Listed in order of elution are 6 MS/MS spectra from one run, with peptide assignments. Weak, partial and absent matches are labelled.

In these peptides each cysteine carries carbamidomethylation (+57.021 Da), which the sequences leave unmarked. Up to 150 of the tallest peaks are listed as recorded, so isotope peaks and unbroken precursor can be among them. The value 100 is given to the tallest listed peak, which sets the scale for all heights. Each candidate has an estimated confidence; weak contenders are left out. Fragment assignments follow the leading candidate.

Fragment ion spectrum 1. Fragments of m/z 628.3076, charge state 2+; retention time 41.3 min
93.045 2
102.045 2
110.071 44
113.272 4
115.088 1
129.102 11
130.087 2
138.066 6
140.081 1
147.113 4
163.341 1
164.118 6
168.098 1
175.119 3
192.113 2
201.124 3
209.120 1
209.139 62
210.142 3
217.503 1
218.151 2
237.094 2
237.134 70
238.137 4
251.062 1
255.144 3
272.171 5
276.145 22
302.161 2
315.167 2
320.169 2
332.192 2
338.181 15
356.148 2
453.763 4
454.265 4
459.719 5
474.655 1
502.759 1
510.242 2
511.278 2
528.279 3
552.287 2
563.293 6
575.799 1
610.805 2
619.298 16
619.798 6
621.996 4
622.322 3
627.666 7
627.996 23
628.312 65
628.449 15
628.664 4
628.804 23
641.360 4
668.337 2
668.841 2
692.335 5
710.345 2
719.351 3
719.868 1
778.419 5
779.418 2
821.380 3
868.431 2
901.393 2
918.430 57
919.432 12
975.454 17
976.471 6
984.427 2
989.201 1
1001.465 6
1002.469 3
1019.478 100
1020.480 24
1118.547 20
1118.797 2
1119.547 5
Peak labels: 175.119 -> y1+ +R, 302.161 -> y5++, 821.380 -> y7+ +M(ox)A, 918.430 -> y8+ +P, 459.719 -> y8++, 1019.478 -> y9+ +T, 510.242 -> y9++, 1118.547 -> y10+ +V, 237.134 -> b2+ +HV, 338.181 -> b3+ +T, 1001.465 -> y9-H2O+, 320.169 -> b3-H2O+, 209.139 -> a2+, 619.298 -> precursor-H2O++, 201.124 -> int VT, 110.071 -> immonium H, 210.142 -> a2+ iso1, 238.137 -> b2+ iso1, 619.798 -> precursor-H2O++ iso1, 919.432 -> y8+ iso1, 1002.469 -> y9-H2O+ iso1, 1020.480 -> y9+ iso1, 1119.547 -> y10+ iso1
Plausible peptides:
1. HVTPM(ox)AAVEER - 0.75
2. anything else - 0.25

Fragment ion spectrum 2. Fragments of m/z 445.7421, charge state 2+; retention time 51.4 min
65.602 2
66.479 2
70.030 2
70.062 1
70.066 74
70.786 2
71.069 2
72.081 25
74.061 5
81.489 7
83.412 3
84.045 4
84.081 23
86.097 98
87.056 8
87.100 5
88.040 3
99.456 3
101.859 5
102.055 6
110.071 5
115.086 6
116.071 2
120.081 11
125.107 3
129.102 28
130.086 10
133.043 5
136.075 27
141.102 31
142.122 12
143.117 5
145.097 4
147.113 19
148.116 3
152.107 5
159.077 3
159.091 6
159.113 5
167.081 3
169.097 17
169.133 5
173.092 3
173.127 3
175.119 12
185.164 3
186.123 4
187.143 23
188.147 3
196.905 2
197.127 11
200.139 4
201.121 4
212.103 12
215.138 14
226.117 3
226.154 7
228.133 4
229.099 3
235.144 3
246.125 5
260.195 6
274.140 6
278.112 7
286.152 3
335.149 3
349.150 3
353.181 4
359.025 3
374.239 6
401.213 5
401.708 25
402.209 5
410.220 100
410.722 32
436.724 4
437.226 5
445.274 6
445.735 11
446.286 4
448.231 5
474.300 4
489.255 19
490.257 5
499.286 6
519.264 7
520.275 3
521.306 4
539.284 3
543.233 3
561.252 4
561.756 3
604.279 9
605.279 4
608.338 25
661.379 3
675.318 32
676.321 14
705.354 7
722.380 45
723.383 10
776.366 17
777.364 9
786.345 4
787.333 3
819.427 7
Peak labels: 147.113 -> y1+ +K, 260.195 -> y2+ +L, 374.239 -> y3+ +N, 521.306 -> y4+ +F, 608.338 -> y5+ +S, 722.380 -> y6+ +N, 819.427 -> y7+ +P, 410.220 -> y7++, 169.097 -> b2+ +AP, 129.102 -> y1-H2O+, 130.086 -> y1-NH3+, 705.354 -> y6-NH3+, 353.181 -> y6-NH3++, 401.213 -> y7-H2O++, 401.708 -> y7-NH3++, 141.102 -> a2+, 437.226 -> precursor-NH3++, 200.139 -> int NL-CO, 212.103 -> int PN, 228.133 -> int NL, 349.150 -> int NSF, 70.066 -> immonium P, 84.081 -> immonium K-NH3, 86.097 -> immonium L/I, 87.056 -> immonium N, 120.081 -> immonium F, 71.069 -> immonium P iso1, 87.100 -> immonium L/I iso1, 148.116 -> y1+ iso1, 402.209 -> y7-NH3++ iso1, 410.722 -> y7++ iso1, 723.383 -> y6+ iso1
Plausible peptides:
1. APNSFNLK - 0.98
Formula: C40H63N11O12; Theoretical neutral mass: 889.4658 Da; Cleavages seen: 7 of 7

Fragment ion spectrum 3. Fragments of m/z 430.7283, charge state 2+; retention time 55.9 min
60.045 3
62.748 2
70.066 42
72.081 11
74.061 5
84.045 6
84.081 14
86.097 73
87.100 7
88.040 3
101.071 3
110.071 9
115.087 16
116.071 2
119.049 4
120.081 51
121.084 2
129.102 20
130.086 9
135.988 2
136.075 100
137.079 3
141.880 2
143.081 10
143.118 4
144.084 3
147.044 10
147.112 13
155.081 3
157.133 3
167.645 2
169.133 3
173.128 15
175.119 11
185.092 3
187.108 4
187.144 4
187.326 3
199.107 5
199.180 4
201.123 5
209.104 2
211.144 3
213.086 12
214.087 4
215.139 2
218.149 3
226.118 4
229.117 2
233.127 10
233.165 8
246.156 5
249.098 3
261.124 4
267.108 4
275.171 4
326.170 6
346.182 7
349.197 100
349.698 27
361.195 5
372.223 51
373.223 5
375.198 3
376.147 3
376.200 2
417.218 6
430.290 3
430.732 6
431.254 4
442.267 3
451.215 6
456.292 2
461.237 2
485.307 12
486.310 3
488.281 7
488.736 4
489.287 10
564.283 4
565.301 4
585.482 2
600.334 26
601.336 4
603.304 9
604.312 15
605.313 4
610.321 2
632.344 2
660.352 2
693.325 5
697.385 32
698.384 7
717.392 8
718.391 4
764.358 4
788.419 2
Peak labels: 147.112 -> y1+ +K, 218.149 -> y2+ +A, 275.171 -> y3+ +G, 372.223 -> y4+ +P, 485.307 -> y5+ +I, 600.334 -> y6+ +D, 697.385 -> y7+ +P, 349.197 -> y7++, 261.124 -> b2+ +YP, 376.147 -> b3+ +D, 129.102 -> y1-H2O+, 130.086 -> y1-NH3+, 201.123 -> y2-NH3+, 233.127 -> a2+, 155.081 -> int PG, 185.092 -> int PD-CO, 211.144 -> int IP, 213.086 -> int PD, 226.118 -> int PGA, 229.117 -> int DI, 326.170 -> int PDI, 70.066 -> immonium P, 84.081 -> immonium K-NH3, 86.097 -> immonium L/I, 88.040 -> immonium D, 136.075 -> immonium Y, 87.100 -> immonium L/I iso1, 137.079 -> immonium Y iso1, 349.698 -> y7++ iso1, 373.223 -> y4+ iso1, 486.310 -> y5+ iso1, 601.336 -> y6+ iso1, 698.384 -> y7+ iso1
Plausible peptides:
1. YPDIPGAK - 0.98
Formula: C40H61N9O12; Theoretical neutral mass: 859.4440 Da; Cleavages seen: 7 of 7

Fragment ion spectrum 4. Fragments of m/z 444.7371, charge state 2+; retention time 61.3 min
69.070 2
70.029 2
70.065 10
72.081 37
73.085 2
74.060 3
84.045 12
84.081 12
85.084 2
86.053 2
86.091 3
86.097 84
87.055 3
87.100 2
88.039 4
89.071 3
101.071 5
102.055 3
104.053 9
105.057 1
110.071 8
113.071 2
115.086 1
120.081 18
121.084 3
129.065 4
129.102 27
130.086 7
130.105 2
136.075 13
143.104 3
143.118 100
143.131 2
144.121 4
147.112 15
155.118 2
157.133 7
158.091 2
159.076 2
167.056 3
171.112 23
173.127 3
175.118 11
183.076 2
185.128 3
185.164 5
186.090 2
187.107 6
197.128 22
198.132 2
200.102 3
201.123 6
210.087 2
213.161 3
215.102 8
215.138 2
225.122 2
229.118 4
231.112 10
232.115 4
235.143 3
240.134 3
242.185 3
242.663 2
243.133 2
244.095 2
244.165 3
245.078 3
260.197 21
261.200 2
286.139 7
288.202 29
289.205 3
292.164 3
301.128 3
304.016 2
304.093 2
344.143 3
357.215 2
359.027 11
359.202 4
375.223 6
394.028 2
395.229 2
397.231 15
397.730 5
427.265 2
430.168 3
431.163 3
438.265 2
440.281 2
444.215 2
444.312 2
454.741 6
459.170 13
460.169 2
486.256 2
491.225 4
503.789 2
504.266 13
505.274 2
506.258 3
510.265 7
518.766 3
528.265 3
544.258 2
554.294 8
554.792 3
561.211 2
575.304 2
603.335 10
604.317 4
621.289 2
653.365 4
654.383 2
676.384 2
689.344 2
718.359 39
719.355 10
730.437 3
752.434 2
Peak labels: 147.112 -> y1+ +K, 260.197 -> y2+ +I, 375.223 -> y3+ +D, 504.266 -> y4+ +E, 603.335 -> y5+ +V, 718.359 -> y6+ +D, 171.112 -> b2+ +GL, 286.139 -> b3+ +D, 129.102 -> y1-H2O+, 130.086 -> y1-NH3+, 242.185 -> y2-H2O+, 357.215 -> y3-H2O+, 486.256 -> y4-H2O+, 143.118 -> a2+, 187.107 -> int DV-CO, 201.123 -> int LD-CO, 215.102 -> int DV, 229.118 -> int LD, 245.078 -> int ED, 344.143 -> int DVE, 459.170 -> int DVED, 72.081 -> immonium V, 84.045 -> immonium E-H2O, 84.081 -> immonium K-NH3, 86.097 -> immonium L/I, 88.039 -> immonium D, 102.055 -> immonium E, 73.085 -> immonium V iso1, 85.084 -> immonium K-NH3 iso1, 87.100 -> immonium L/I iso1, 130.105 -> y1-H2O+ iso1, 144.121 -> a2+ iso1, 261.200 -> y2+ iso1, 460.169 -> int DVED iso1, 505.274 -> y4+ iso1
Plausible peptides:
1. GLDVEDIK - 0.95
Formula: C38H65N9O15; Theoretical neutral mass: 887.4600 Da; Cleavages seen: 6 of 7

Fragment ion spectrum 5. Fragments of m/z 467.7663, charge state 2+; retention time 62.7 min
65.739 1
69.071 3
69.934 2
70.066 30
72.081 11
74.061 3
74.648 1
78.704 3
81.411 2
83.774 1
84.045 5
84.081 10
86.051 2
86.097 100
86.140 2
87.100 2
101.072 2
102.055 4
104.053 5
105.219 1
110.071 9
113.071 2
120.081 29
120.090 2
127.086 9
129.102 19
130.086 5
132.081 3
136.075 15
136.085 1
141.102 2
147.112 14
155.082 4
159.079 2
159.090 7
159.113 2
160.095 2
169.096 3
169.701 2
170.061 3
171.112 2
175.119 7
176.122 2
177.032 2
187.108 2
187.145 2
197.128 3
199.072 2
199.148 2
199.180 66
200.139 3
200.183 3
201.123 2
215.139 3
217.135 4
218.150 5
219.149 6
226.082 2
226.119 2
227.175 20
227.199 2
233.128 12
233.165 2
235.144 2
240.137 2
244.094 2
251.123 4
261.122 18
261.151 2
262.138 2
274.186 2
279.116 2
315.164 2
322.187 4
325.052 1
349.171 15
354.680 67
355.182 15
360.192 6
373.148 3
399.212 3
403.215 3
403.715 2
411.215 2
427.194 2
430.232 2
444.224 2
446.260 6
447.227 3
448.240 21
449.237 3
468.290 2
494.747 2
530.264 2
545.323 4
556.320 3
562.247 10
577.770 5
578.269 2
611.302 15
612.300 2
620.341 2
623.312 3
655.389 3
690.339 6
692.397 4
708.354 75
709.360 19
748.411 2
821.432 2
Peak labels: 147.112 -> y1+ +K, 262.138 -> y2+ +D, 349.171 -> y3+ +S, 448.240 -> y4+ +V, 611.302 -> y5+ +Y, 708.354 -> y6+ +P, 354.680 -> y6++, 821.432 -> y7+ +L, 227.175 -> b2+ +IL, 129.102 -> y1-H2O+, 130.086 -> y1-NH3+, 430.232 -> y4-H2O+, 690.339 -> y6-H2O+, 199.180 -> a2+, 159.113 -> int VS-CO, 169.096 -> int VS-H2O, 187.108 -> int VS, 233.128 -> int PY-CO, 261.122 -> int PY, 360.192 -> int PYV, 562.247 -> int PYVSD, 70.066 -> immonium P, 72.081 -> immonium V, 84.081 -> immonium K-NH3, 86.097 -> immonium L/I, 136.075 -> immonium Y, 87.100 -> immonium L/I iso1, 200.183 -> a2+ iso1, 355.182 -> y6++ iso1, 709.360 -> y6+ iso1
Plausible peptides:
1. ILPYVSDK - 0.98
Formula: C44H71N9O13; Theoretical neutral mass: 933.5171 Da; Cleavages seen: 7 of 7

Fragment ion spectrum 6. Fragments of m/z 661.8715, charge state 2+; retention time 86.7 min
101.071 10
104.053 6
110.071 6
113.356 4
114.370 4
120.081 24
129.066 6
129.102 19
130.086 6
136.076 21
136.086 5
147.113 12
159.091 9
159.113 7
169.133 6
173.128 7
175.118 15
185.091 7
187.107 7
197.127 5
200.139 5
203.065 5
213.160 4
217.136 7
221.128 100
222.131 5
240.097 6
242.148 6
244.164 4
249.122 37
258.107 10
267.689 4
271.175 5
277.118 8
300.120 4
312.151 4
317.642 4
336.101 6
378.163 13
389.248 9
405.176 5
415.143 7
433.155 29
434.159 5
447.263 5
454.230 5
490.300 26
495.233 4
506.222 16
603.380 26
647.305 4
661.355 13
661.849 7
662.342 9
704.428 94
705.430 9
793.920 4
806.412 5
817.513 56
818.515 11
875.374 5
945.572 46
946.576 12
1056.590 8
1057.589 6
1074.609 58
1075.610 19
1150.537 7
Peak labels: 147.113 -> y1+ +K, 817.513 -> y7+, 945.572 -> y8+ +Q, 1074.609 -> y9+ +E, 249.122 -> b2+ +TF, 378.163 -> b3+ +E, 506.222 -> b4+ +Q, 129.102 -> y1-H2O+, 130.086 -> y1-NH3+, 1056.590 -> y9-H2O+, 221.128 -> a2+, 200.139 -> int AK, 240.097 -> int EQ-H2O, 258.107 -> int EQ, 277.118 -> int FE, 405.176 -> int FEQ, 101.071 -> immonium Q, 120.081 -> immonium F, 222.131 -> a2+ iso1, 818.515 -> y7+ iso1, 946.576 -> y8+ iso1, 1057.589 -> y9-H2O+ iso1, 1075.610 -> y9+ iso1
Plausible peptides:
1. TFEQAKEKITK - 0.50
2. anything else - 0.50

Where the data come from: The digest was prepared with trypsin. Which instrument and fragmentation? Q Exactive HF and HCD.